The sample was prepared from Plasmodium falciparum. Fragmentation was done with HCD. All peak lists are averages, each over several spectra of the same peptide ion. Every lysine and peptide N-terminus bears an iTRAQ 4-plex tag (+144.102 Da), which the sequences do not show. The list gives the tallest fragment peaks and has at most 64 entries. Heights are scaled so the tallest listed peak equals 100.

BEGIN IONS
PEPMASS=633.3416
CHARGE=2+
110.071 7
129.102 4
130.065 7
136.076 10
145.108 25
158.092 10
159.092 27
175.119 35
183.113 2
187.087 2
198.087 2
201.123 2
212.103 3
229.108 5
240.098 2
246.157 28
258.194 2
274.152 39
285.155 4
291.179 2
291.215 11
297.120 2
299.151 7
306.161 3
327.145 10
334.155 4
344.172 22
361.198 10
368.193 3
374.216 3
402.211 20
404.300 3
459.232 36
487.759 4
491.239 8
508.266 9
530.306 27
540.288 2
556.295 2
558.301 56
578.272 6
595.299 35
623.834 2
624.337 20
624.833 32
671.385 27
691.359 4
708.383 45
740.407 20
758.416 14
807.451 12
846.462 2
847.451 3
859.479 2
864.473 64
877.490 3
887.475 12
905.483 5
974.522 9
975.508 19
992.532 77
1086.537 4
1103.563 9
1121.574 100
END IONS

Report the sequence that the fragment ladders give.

The neutral mass of the precursor (m/z 633.3416, 2+) is 1264.669 Da.

From a start of water plus a proton (19.018), the y ions read from the C-terminal end:
y1 175.119: +156.101 = R
y2 361.198: +186.079 = W
y3 508.266: +147.068 = F
y4 595.299: +87.033 = S
y5 708.383: +113.084 = L/I
y6 807.451: +99.068 = V
y7 864.473: +57.022 = G
y8 992.532: +128.059 = Q
Taking the last y ion from MH+ leaves 273.14 = E with the terminal +144.10

Series: b; read from: N-terminus; start: a proton (1.007):
b1 274.152: +273.145 = E with the terminal +144.10
b2 402.211: +128.059 = Q
b3 459.232: +57.021 = G
b4 558.301: +99.069 = V
b5 671.385: +113.084 = L/I
b6 758.416: +87.031 = S
b7 905.483: +147.067 = F
The last b ion falls 342.18 short of MH+ minus water, which corresponds to a mass that would fit R + W

The match is EQGVLSFWR (calculated mass 1264.669 Da). The mass differences alone cannot distinguish L from I.

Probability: 99%
Peak annotations: 175.119 = y1 +R | 361.198 = y2 +W | 508.266 = y3 +F | 595.299 = y4 +S | 708.383 = y5 +L | 807.451 = y6 +V | 864.473 = y7 +G | 992.532 = y8 +Q | 274.152 = b1 +E | 402.211 = b2 +Q | 459.232 = b3 +G | 558.301 = b4 +V | 671.385 = b5 +L | 758.416 = b6 +S | 905.483 = b7 +F | 158.092 = y1-NH3 | 344.172 = y2-NH3 | 491.239 = y3-NH3 | 578.272 = y4-NH3 | 691.359 = y5-NH3 | 846.462 = y7-H2O | 847.451 = y7-NH3 | 974.522 = y8-H2O | 975.508 = y8-NH3 | 487.759 = y8-H2O++ | 540.288 = b4-H2O | 740.407 = b6-H2O | 887.475 = b7-H2O | 246.157 = a1 | 374.216 = a2 | 530.306 = a4 | 877.490 = a7 | 624.337 = parent-H2O++ | 624.833 = parent-NH3++ | 183.113 = LS-H2O internal | 201.123 = LS internal | 285.155 = QGV internal | 306.161 = FW-CO internal | 334.155 = FW internal | 159.092 = imm W | 145.108 = whole tag